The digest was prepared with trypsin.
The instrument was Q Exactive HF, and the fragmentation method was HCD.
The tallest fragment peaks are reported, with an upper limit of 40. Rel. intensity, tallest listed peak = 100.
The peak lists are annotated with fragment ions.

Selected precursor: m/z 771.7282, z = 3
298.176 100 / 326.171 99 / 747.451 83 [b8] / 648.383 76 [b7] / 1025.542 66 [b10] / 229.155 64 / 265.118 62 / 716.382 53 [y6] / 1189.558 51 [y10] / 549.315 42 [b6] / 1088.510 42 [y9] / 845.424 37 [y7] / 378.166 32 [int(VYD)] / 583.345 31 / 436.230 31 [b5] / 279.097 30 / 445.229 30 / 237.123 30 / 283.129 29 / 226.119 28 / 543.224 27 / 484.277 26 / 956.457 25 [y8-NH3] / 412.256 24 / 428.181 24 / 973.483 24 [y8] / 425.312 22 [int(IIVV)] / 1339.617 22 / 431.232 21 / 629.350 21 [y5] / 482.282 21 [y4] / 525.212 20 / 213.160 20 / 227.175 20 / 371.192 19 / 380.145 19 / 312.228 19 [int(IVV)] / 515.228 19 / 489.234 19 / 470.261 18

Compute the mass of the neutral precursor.
Multiplying (m/z − 1.00728) by 3 gives a neutral mass of 2312.163 Da.

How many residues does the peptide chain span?
21 residues in total.

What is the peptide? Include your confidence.
GAHGIIVVYDVTDQESFNNVK[+8.0142] (99%)

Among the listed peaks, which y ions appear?
y4, y5, y6, y7, y8, y9 and y10.